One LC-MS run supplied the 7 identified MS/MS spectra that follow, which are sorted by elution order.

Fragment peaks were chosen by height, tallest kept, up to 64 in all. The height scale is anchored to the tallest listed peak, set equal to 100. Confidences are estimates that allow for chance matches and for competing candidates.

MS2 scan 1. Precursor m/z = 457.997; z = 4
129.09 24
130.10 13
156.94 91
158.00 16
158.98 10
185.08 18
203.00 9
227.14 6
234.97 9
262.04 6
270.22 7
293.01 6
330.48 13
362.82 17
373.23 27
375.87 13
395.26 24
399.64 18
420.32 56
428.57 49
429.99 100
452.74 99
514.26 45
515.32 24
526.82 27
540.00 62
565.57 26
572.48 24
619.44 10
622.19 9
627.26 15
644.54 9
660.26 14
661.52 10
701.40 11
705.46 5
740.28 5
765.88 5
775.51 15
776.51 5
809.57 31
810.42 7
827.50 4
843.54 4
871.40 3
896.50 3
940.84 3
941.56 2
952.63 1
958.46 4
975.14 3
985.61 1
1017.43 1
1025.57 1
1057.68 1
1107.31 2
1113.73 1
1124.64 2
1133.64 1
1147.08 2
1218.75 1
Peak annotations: [(129.09, "y1-H2O"), (227.14, "y2-NH3"), (452.74, "y7^2"), (540.00, "y13^3"), (572.48, "y14^3"), (660.26, "y5"), (701.40, "y11^2"), (765.88, "y12^2"), (775.51, "y6"), (776.51, "y6 13C"), (809.57, "y13^2"), (1017.43, "y8")]
Candidates, best first:
* GGPSEVRENKDFIRPK: confident
Modified residues: none | Bond coverage: 8 of 15 | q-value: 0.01 | Source protein: Serine/threonine-protein kinase DCLK1 (Dclk1, Q9JLM8) | Position in protein: 171-186

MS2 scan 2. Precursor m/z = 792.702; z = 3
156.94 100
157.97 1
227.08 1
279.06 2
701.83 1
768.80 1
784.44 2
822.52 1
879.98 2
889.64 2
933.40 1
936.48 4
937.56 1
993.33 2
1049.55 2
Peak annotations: [(279.06, "b2"), (879.98, "y16^2"), (936.48, "y17^2")]
Candidates, best first:
* YDLILDEQGEDSKSSHSHTSK: probable
Modified residues: none | Bond coverage: 3 of 20 | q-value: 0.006 | Source protein: Peptidyl-prolyl cis-trans isomerase-like 4 (Ppil4, Q9CXG3) | Position in protein: 363-383

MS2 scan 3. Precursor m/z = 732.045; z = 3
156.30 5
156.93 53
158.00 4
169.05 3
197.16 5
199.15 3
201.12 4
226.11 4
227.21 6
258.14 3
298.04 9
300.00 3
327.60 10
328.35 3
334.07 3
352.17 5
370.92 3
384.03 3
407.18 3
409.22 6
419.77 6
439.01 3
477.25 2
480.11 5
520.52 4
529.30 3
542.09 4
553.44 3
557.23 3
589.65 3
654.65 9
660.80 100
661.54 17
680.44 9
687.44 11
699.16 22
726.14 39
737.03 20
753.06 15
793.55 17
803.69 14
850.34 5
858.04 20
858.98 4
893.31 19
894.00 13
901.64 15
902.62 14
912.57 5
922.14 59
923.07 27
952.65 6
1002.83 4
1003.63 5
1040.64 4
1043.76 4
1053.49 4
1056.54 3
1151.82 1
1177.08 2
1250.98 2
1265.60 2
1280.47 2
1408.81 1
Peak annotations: [(156.93, "y1-H2O"), (197.16, "b2-H2O"), (334.07, "b3-H2O"), (352.17, "b3"), (409.22, "b4"), (480.11, "b5"), (529.30, "y5"), (660.80, "y19^3"), (680.44, "y13^2"), (699.16, "y20^3"), (726.14, "prec-H2O^3"), (737.03, "y14^2"), (793.55, "y15^2"), (858.04, "y16^2"), (893.31, "y17^2"), (922.14, "y18^2")]
Candidates, best first:
* VDHGAEIITQSPSRSSVASPR: probable
Modified residues: none | Bond coverage: 9 of 20 | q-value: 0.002 | Source protein: Microtubule-associated protein 2 (Map2, P20357) | Position in protein: 1773-1793

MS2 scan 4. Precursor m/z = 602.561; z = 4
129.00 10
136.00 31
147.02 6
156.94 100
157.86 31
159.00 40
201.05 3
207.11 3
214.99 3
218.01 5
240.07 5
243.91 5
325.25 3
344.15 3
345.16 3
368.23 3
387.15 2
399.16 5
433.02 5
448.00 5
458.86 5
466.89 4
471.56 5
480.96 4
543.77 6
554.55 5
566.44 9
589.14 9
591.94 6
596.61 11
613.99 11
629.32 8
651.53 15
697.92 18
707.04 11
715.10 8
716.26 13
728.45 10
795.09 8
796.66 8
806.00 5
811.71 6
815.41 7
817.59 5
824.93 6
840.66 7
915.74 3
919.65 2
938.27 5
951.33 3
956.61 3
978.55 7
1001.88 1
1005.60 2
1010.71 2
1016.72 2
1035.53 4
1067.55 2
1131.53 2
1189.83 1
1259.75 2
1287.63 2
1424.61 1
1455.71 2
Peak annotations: [(129.00, "y1-H2O"), (136.00, "immonium Y"), (147.02, "y1"), (387.15, "b3"), (566.44, "y9^2"), (613.99, "y10-H2O^2"), (629.32, "b5"), (651.53, "y11^2"), (715.10, "y12^2"), (728.45, "b6"), (811.71, "b14^2"), (815.41, "b7"), (840.66, "y14^2"), (978.55, "b8"), (1016.72, "y8"), (1131.53, "y9")]
Candidates, best first:
* TERLEVSYQGLDTENQRLQK: confident
Modified residues: none | Bond coverage: 10 of 19 | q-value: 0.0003 | Source protein: Girdin (Ccdc88a, Q5SNZ0) | Position in protein: 751-770

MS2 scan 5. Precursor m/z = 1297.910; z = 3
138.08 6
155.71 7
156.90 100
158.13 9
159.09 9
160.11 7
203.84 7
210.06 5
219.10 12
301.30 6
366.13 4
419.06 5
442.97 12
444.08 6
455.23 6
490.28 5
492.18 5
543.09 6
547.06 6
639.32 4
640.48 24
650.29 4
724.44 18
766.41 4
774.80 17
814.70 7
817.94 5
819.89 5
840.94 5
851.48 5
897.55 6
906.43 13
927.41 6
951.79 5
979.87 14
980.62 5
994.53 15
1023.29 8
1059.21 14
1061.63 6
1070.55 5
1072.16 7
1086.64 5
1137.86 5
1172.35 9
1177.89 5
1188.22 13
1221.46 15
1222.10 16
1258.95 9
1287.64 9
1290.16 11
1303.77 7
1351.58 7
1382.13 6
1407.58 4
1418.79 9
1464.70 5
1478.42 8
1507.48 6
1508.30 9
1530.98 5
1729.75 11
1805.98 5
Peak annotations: [(219.10, "b2"), (490.28, "y9^2"), (547.06, "b5"), (640.48, "y12^2"), (724.44, "y14^2"), (774.80, "y15^2"), (814.70, "y23^3"), (979.87, "y9"), (1172.35, "b21^2"), (1177.89, "y22^2"), (1221.46, "y23^2"), (1407.58, "y26^2"), (1530.98, "y15-H2O")]
Candidates, best first:
* AM[Oxidation]AQEDSESLEEDSSSEEEDETPAQATPLGRLPQAK: probable
Modified residues: oxidation on M2 | Bond coverage: 9 of 35 | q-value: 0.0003 | Source protein: Treacle protein (Tcof1, O08784) | Position in protein: 656-691

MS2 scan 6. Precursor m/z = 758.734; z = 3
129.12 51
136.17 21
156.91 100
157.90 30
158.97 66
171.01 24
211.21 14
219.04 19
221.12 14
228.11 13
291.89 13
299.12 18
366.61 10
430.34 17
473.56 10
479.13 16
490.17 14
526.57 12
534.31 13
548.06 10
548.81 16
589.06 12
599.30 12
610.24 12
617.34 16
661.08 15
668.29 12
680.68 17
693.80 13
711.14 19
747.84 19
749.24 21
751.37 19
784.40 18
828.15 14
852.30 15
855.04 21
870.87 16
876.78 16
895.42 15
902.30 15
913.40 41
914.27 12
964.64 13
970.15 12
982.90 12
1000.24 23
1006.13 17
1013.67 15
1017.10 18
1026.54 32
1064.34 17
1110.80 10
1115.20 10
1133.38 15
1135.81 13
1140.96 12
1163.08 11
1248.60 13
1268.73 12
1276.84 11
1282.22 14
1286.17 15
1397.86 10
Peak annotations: [(129.12, "y1-H2O"), (136.17, "immonium Y"), (534.31, "y5"), (548.06, "y14^3"), (784.40, "y7"), (870.87, "b14^2"), (895.42, "y8-H2O"), (913.40, "y8"), (914.27, "y8 13C"), (1017.10, "y17^2"), (1026.54, "y9"), (1248.60, "b10"), (1268.73, "y11")]
Candidates, best first:
* LKDFEPYLEILESYSTKAK: confident
Modified residues: none | Bond coverage: 7 of 18 | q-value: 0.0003 | Source protein: Sphingosine-1-phosphate lyase 1 (Sgpl1, Q8R0X7) | Position in protein: 9-27

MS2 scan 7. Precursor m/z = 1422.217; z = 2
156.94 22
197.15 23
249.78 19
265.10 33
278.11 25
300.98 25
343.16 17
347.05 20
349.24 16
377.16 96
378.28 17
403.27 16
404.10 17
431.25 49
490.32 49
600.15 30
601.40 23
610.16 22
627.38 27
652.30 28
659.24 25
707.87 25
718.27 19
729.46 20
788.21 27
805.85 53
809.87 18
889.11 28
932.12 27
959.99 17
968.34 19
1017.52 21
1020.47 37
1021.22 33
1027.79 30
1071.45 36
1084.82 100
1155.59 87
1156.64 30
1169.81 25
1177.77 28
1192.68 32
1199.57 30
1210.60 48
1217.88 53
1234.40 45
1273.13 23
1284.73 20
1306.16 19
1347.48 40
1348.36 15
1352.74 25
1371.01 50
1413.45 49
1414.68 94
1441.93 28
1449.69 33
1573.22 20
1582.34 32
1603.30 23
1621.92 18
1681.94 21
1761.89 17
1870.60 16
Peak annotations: [(278.11, "b2"), (343.16, "y3"), (349.24, "a3"), (377.16, "b3"), (378.28, "b3 13C"), (490.32, "b4"), (600.15, "y6"), (659.24, "b5-NH3"), (729.46, "y7"), (788.21, "b6-NH3"), (968.34, "b7"), (1020.47, "y20^2"), (1027.79, "y10"), (1084.82, "y21^2"), (1155.59, "y11"), (1156.64, "y11 13C"), (1177.77, "y22^2"), (1234.40, "y23^2"), (1413.45, "prec-H2O^2"), (1761.89, "y17")]
Candidates, best first:
* NYVLWEYGGYASEGVKQVAELGSPVK: probable
Modified residues: none | Bond coverage: 12 of 25 | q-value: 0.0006

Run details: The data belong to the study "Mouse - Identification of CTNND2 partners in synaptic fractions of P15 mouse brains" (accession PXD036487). The sample was taken from Mus musculus. Sample conditions: strain: Swiss; material: brain synaptic membrane fraction; time: postnatal day 15. The protease here was trypsin. The instrument was Orbitrap Fusion, and the fragmentation method was HCD. MS2 resolution: low (0.5 m/z tolerance).